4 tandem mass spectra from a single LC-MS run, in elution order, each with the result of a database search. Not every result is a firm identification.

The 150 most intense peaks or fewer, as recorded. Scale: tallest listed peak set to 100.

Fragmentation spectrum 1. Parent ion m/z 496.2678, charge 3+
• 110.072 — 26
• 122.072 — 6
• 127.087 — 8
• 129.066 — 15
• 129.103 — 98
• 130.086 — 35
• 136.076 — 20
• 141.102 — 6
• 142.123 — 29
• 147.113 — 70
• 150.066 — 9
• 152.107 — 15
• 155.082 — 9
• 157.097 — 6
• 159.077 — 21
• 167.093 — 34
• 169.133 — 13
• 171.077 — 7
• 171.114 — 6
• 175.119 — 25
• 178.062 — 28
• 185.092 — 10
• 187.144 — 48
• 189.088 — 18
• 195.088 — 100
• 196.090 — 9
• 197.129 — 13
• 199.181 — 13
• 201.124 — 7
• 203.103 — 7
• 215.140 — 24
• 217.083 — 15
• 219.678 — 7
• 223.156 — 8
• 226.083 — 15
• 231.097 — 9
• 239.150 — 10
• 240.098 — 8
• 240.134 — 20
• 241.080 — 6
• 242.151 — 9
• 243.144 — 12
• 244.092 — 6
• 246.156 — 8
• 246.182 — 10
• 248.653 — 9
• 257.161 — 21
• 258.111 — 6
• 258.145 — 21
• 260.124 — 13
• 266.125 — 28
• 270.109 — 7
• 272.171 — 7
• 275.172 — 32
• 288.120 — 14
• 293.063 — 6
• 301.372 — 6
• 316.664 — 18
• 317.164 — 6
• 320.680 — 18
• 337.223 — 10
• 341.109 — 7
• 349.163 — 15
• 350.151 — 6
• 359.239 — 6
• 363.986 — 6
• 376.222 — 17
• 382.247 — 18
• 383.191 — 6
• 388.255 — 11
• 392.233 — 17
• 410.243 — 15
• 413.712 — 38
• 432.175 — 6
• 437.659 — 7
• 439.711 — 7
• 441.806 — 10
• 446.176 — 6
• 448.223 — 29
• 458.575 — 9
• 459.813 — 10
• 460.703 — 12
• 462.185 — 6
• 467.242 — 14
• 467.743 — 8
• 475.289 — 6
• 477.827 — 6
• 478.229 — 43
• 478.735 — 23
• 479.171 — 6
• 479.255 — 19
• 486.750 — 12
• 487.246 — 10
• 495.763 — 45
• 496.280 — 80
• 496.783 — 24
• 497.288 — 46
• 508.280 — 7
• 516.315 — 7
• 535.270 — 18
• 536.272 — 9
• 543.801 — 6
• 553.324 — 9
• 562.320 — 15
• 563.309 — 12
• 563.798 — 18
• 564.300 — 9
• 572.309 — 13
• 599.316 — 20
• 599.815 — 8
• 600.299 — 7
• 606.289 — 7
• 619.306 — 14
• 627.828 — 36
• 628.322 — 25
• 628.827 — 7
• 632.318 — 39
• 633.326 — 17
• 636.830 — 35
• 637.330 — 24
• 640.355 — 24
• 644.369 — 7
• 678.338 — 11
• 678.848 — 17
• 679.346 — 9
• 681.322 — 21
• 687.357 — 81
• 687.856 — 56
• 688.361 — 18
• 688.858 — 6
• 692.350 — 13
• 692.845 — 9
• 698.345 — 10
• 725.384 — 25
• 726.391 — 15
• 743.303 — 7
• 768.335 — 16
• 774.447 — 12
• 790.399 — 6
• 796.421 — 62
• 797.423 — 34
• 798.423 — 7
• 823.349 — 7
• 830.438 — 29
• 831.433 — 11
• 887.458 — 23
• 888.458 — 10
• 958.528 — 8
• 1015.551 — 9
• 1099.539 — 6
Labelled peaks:
ion	m/z
y1 +K	147.113
y2 +Q	275.172
y3 +I	388.255
y4 +Q	516.315
y5 +Q	644.369
y6 +E[+57.0215]	830.438
y7 +G	887.458
y8 +K	1015.551
y8(2+)	508.280
y9(2+) +Q	572.309
y10(2+) +E	636.830
y11(2+) +T	687.357
y11(3+)	458.575
b2 +LT	215.140
b9	1099.539
y1-H2O	129.103
y1-NH3	130.086
y2-H2O	257.161
y2-NH3	258.145
y9-H2O(2+)	563.309
y9-NH3(2+)	563.798
y10-H2O(2+)	627.828
y11-NH3(2+)	678.848
b2-H2O	197.129
a2	187.144
y9-NH3(2+) iso1	564.300
y10(2+) iso1	637.330
y11-NH3(2+) iso1	679.346
y11(2+) iso1	687.856
y11(2+) iso2	688.361
y11(2+) iso3	688.858
y7 iso1	888.458
ID: LTEQKGE[+57.0215]QQIQK 70% or another sequence or form 30%

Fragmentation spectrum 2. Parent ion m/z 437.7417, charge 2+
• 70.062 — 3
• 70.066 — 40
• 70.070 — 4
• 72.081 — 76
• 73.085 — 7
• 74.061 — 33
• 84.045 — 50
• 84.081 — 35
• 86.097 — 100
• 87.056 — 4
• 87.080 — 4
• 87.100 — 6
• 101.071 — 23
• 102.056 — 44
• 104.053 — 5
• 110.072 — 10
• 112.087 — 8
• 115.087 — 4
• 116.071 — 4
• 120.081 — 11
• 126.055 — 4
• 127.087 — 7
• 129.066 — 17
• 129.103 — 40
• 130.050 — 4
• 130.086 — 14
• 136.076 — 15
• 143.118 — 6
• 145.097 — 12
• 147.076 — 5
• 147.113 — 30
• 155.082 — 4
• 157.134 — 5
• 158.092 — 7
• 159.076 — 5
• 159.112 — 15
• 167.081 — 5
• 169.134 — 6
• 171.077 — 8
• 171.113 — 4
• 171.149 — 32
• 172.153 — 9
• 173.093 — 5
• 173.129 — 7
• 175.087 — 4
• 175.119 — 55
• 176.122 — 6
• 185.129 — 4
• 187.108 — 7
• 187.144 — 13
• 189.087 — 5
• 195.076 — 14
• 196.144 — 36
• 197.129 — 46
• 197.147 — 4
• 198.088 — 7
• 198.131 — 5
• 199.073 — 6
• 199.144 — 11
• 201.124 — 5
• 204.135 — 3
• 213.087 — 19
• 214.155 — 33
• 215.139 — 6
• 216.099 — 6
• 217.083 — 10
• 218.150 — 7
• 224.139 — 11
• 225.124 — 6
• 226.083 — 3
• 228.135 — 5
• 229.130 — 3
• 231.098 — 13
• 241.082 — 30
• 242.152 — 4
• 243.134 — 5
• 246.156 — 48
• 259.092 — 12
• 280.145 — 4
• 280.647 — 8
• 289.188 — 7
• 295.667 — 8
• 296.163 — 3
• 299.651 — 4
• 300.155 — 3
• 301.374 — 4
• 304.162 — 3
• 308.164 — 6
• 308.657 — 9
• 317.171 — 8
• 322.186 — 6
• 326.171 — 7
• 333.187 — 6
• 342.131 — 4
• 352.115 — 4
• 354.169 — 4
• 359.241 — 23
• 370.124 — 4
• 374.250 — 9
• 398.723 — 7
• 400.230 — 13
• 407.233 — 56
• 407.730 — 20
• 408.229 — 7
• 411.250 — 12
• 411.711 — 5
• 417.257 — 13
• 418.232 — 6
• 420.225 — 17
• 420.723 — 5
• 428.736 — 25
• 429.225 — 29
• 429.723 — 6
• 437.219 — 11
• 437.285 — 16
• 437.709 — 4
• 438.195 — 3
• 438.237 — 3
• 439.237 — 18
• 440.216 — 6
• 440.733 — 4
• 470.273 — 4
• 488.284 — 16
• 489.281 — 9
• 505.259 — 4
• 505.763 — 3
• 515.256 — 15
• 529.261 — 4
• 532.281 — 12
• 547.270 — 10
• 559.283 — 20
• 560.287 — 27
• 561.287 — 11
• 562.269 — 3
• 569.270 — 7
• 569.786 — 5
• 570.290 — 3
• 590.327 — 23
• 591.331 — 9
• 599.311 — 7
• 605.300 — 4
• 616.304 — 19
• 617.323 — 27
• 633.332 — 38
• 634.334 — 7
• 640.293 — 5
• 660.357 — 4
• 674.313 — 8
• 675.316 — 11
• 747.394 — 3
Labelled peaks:
ion	m/z
y1 +R	175.119
y2 +A	246.156
y3 +K[+43.0058]	417.257
y4 +D	532.281
y5 +T	633.332
y5(2+)	317.171
b2 +QI	242.152
y1-NH3	158.092
y2-NH3	229.130
y3-NH3	400.230
y4-NH3	515.256
y5-NH3	616.304
y5-H2O(2+)	308.164
y5-NH3(2+)	308.657
b2-H2O	224.139
b2-NH3	225.124
b3-NH3	326.171
b4-H2O	440.216
a1	101.071
a2	214.155
parent-H2O(2+)	428.736
parent-NH3(2+)	429.225
imm(T)	74.061
imm(Q-NH3)	84.045
imm(L/I)	86.097
imm(R-NH3)	112.087
imm(L/I) iso1	87.100
y1 iso1	176.122
parent-NH3(2+) iso1	429.723
y5 iso1	634.334
ID: QITDK[+43.0058]AR 90%

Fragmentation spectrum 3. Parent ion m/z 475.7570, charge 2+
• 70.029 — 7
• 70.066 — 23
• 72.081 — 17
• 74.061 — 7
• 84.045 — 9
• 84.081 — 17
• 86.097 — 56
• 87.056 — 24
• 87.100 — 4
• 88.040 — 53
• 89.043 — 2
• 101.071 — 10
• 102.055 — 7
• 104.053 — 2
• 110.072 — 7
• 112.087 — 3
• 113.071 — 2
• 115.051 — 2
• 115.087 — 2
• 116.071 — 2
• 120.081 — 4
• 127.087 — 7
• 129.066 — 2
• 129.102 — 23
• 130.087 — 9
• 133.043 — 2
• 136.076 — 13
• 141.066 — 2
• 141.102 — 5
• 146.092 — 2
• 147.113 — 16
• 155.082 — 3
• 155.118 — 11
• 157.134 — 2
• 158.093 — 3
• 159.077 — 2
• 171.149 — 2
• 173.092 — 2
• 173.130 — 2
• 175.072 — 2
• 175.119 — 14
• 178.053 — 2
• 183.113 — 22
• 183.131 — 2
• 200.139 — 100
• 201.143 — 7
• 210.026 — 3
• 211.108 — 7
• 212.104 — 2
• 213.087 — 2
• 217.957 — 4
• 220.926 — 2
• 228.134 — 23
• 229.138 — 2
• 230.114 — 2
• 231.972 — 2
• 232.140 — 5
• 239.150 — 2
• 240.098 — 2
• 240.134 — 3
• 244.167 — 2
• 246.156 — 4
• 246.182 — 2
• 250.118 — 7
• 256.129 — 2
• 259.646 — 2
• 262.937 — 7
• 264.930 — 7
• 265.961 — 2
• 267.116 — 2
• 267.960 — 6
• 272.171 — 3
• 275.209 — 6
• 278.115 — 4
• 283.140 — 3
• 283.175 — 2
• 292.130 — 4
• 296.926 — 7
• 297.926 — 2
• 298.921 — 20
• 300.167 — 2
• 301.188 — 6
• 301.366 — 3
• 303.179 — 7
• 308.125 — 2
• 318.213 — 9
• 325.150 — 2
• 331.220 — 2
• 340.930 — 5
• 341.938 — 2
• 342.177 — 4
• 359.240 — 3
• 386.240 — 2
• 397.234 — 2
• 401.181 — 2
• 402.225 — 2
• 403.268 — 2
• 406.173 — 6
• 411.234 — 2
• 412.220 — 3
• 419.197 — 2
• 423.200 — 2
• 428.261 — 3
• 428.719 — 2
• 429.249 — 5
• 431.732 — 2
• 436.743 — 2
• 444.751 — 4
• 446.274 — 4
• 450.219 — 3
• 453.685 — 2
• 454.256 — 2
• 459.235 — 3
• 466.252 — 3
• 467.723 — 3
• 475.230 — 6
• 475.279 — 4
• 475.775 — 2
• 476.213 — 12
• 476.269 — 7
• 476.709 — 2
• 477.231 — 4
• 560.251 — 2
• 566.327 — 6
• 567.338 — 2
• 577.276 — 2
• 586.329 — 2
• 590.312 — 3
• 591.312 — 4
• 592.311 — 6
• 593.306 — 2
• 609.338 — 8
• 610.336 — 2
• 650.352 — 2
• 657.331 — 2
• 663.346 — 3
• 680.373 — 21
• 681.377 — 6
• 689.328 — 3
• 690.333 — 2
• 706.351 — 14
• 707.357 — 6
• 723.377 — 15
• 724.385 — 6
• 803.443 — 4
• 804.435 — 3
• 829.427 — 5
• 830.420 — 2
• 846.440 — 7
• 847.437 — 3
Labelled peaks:
ion	m/z
y1 +K	147.113
y2 +K[+43.0058]	318.213
y3 +Q	446.274
y4 +Y	609.338
y5 +N	723.377
b2 +NL	228.134
b3 +N	342.177
y1-H2O	129.102
y1-NH3	130.087
y2-NH3	301.188
y3-H2O	428.261
y3-NH3	429.249
y4-NH3	592.311
y5-NH3	706.351
b2-NH3	211.108
b3-NH3	325.150
a1	87.056
a2	200.139
internal NYQ	406.173
internal NYQK[+43.0058]	577.276
imm(Q-NH3)	84.045
imm(K-NH3)	84.081
imm(L/I)	86.097
imm(Q)	101.071
imm(Y)	136.076
imm(L/I) iso1	87.100
a2 iso1	201.143
b2 iso1	229.138
y4 iso1	610.336
y5-NH3 iso1	707.357
y5 iso1	724.385
ID: NLNYQK[+43.0058]K 90%

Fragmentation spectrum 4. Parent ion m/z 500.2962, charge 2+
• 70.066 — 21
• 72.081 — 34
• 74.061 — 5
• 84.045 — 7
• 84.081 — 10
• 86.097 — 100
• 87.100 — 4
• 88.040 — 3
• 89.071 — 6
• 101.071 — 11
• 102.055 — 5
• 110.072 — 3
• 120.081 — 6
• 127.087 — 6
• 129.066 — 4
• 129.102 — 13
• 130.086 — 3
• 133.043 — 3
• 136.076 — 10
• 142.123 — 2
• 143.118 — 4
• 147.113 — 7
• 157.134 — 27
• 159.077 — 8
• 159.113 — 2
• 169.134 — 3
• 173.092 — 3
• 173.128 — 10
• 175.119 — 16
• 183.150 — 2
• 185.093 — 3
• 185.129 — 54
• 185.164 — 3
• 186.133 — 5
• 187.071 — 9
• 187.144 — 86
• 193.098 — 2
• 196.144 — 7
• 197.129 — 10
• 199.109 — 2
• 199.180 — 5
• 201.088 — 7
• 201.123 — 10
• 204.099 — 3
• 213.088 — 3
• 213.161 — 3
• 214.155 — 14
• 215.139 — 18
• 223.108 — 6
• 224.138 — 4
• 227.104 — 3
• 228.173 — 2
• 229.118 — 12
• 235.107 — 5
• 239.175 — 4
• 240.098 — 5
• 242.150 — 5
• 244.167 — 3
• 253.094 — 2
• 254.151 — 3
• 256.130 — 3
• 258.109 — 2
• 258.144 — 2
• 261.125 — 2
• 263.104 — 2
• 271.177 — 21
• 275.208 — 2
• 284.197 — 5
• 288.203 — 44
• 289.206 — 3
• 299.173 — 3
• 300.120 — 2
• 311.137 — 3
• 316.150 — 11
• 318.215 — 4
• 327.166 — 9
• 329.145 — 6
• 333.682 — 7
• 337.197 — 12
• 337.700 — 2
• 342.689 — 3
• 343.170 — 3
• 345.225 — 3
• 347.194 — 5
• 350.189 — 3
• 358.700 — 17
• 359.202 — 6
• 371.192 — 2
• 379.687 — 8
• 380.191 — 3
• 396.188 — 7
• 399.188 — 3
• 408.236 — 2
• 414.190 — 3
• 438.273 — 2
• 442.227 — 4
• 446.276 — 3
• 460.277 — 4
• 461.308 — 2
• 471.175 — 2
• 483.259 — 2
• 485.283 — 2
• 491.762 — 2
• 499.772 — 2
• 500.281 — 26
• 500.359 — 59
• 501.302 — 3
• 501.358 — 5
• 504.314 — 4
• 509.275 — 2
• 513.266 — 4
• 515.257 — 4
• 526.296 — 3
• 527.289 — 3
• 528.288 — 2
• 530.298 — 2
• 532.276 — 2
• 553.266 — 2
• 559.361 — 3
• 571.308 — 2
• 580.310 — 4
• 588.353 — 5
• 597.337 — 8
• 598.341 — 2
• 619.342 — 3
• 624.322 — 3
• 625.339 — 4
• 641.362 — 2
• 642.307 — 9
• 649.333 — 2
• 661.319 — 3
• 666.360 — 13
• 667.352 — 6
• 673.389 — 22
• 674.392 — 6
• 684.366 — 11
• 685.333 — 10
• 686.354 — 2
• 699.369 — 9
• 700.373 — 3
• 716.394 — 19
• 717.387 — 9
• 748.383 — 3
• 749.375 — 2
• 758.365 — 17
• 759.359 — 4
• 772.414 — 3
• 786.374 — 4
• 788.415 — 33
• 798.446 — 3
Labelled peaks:
ion	m/z
y1 +K	147.113
y2 +K[+43.0058]	318.215
y4 +SV	504.314
y5 +D	619.342
y6 +P	716.394
y6(2+)	358.700
y7(2+) +V	408.236
b2 +AL	185.129
b3 +V	284.197
y1-H2O	129.102
y1-NH3	130.086
y6-NH3	699.369
y6-NH3(2+)	350.189
a2	157.134
internal PDS	300.120
internal VPDS	399.188
imm(P)	70.066
imm(V)	72.081
imm(K-NH3)	84.081
imm(L/I)	86.097
imm(D)	88.040
imm(L/I) iso1	87.100
b2 iso1	186.133
y6(2+) iso1	359.202
y6-NH3 iso1	700.373
ID: ALVPDSVK[+43.0058]K 90%

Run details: The sample analysed here came from Homo sapiens. Conditions of this sample: treatment: bait: biotinylated LINC00955 RNA probe. Protease for the digest: trypsin. Instrument: Q Exactive HF; fragmentation: HCD.